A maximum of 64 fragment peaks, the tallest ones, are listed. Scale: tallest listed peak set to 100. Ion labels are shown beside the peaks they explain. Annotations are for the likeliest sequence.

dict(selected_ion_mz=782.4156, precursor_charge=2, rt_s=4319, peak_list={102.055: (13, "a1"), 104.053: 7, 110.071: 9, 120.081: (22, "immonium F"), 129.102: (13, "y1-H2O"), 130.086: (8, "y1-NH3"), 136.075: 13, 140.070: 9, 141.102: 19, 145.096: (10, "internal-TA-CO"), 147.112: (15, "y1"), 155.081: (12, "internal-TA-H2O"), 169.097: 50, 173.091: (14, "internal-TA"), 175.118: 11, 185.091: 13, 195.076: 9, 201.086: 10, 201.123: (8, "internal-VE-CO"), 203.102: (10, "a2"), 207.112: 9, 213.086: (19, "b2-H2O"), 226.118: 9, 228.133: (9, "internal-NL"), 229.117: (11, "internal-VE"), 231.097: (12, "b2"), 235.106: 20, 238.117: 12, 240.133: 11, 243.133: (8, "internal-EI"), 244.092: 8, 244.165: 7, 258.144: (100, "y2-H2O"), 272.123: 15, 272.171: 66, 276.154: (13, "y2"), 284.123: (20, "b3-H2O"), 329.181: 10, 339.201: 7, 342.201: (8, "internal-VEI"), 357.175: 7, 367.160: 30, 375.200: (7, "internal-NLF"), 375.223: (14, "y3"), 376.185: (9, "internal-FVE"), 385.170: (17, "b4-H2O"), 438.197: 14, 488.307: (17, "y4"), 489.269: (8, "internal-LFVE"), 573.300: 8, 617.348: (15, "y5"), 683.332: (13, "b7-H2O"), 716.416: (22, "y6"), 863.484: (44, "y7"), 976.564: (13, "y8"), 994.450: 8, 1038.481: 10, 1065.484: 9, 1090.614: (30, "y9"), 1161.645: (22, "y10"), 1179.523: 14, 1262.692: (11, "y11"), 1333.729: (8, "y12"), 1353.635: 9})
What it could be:
- ETATANLFVEIVEK, very strong
Modified residues: none | Calculated monoisotopic mass: 1562.8192 Da | Error: -1.6 ppm | Matched intensity: 57% | Backbone bonds with an ion: 12 of 13 | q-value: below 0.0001 | From protein: F-actin-capping protein subunit alpha (LOC116307558, A0A6P8JA57) | Protein positions: 224-237 | Measured neutral mass: 1562.817 Da | Order taken from the database: E1-T2

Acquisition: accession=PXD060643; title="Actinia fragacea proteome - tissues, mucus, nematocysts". The biological material was derived from Actinia fragacea. Proteolysis was carried out with trypsin. Data acquired on Q Exactive HF.